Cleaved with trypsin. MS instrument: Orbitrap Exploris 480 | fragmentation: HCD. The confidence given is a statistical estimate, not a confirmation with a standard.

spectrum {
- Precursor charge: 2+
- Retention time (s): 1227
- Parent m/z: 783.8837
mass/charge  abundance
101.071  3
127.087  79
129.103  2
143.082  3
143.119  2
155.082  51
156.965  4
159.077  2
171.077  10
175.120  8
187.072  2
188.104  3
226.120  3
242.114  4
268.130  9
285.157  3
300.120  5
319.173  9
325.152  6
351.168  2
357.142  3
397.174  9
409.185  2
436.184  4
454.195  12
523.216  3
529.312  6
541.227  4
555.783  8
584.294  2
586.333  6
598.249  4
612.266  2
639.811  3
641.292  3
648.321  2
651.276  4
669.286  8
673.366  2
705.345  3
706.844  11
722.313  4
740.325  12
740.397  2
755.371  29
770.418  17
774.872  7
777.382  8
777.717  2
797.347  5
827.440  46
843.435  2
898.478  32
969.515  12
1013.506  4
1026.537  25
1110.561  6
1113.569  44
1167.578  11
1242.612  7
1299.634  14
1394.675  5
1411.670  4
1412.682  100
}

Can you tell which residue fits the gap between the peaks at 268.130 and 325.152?
The gap is 57.022, which matches glycine (G), residue mass 57.021.

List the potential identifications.
GPP[Oxidation]GESGAAGPSGPIGSR, probability 90%

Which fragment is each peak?
127.087 -> a2, 143.082 -> int. AA, 155.082 -> b2, 159.077 -> int. GE-CO, 171.077 -> int. P[Oxidation]G, 175.120 -> y1, 187.072 -> int. GE, 226.120 -> int. AGP, 242.114 -> int. GPS, 268.130 -> b3, 300.120 -> int. P[Oxidation]GE, 319.173 -> y3, 325.152 -> b4, 397.174 -> int. PP[Oxidation]GE, 436.184 -> b5-H2O, 454.195 -> b5, 523.216 -> b6-H2O, 529.312 -> y5, 541.227 -> b6, 586.333 -> y6, 598.249 -> b7, 641.292 -> a8, 651.276 -> b8-H2O, 669.286 -> b8, 673.366 -> y7, 706.844 -> y16 2+, 722.313 -> b9-H2O, 740.325 -> b9, 755.371 -> y17 2+, 770.418 -> y8, 774.872 -> parent-H2O 2+, 797.347 -> b10, 827.440 -> y9, 898.478 -> y10, 969.515 -> y11, 1026.537 -> y12, 1113.569 -> y13, 1242.612 -> y14, 1299.634 -> y15, 1394.675 -> y16-H2O, 1412.682 -> y16

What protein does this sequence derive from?
Collagen type I alpha 2 chain (COL1A2, A0A8C8XMR9, Panthera leo), residues 593 to 610; it is shared, with other genes numbering 1.

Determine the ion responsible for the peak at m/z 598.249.
The annotation at m/z 598.249 is b7, which stands for the first 7 residues (GPPGESG), charge 1+.

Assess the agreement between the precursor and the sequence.
m/z (calc) = 783.8790; error = +6.0 ppm.

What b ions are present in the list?
b2, b3, b4, b5, b6, b7, b8, b9 and b10.